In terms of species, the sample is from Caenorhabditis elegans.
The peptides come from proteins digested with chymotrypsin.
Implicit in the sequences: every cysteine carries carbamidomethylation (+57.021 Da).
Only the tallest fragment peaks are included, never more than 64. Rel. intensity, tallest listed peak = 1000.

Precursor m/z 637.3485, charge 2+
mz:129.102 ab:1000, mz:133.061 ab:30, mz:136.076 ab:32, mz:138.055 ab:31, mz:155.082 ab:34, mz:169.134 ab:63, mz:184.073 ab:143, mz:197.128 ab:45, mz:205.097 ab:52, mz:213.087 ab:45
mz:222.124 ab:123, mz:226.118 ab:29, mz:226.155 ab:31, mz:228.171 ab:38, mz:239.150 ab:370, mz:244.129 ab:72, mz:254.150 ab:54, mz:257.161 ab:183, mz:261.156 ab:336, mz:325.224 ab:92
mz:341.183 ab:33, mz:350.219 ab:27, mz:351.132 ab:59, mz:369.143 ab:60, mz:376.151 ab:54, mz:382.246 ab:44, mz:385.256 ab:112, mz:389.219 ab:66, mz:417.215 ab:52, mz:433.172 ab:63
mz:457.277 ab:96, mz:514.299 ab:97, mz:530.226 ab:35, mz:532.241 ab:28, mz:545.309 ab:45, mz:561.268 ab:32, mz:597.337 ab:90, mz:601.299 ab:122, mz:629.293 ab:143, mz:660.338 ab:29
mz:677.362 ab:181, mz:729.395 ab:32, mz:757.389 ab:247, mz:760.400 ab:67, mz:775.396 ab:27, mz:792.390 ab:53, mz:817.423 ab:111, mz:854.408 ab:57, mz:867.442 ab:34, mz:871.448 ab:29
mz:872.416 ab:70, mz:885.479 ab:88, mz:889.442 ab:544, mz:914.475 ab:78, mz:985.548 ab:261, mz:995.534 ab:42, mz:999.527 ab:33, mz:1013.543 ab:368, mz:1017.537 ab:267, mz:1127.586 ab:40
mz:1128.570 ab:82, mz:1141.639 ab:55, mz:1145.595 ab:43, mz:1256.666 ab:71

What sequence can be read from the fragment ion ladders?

The precursor has m/z 637.3485 and charge 2+, which gives a neutral mass of 1272.682 Da.

y series, read from the C-terminus, starting from water plus a proton (19.018):
y1 133.061: +114.043 = N
y2 261.156: +128.095 = K
y4 457.277: +196.121 = perhaps P + V (order unknown)
y5 514.299: +57.022 = G
y6 677.362: +163.063 = Y
y7 792.390: +115.028 = D
y8 889.442: +97.052 = P
y9 1017.537: +128.095 = K
y10 1145.595: +128.058 = Q
Step from the final y ion to the whole peptide (MH+): 128.09 = K

b series | from N-terminus | start H+ (1.007):
b2 257.161: +256.154 = perhaps K + Q (order unknown)
b3 385.256: +128.095 = K
b5 597.337: +212.081 = perhaps D + P (order unknown)
b6 760.400: +163.063 = Y
b7 817.423: +57.023 = G
b8 914.475: +97.052 = P
b9 1013.543: +99.068 = V
b10 1141.639: +128.096 = K
Delta mass, final b ion to full peptide (MH+ minus water): 114.04 = N

KQKPDYGPVKN matches; calculated mass 1272.683 Da.

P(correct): 99%
Fragment annotation: 889.442 is y(8); 239.150 is b(2)-H2O; 1013.543 is b(9); 261.156 is y(2); 1017.537 is y(9); 985.548 is a(9); 257.161 is b(2); 677.362 is y(6); 629.293 is int(PDYGPV); 385.256 is b(3); 817.423 is b(7); 514.299 is y(5); 457.277 is y(4); 325.224 is int(PVK); 597.337 is b(5); 1128.570 is y(10)-NH3; 914.475 is b(8); 244.129 is y(2)-NH3; 872.416 is y(8)-NH3; 760.400 is b(6); 169.134 is int(PV-CO); 433.172 is int(PDYG); 1141.639 is b(10); 376.151 is int(PDY); 254.150 is int(GPV); 792.390 is y(7); 417.215 is int(YGPV); 213.087 is int(PD); 197.128 is int(PV); 382.246 is int(GPVK); 1145.595 is y(10); 995.534 is b(9)-H2O; 1127.586 is y(10)-H2O; 228.171 is int(VK); 530.226 is int(PDYGP); 155.082 is int(GP); 999.527 is y(9)-H2O; 341.183 is int(KPD); 136.076 is Imm-Y; 226.155 is int(KP); 133.061 is y(1); 660.338 is y(6)-NH3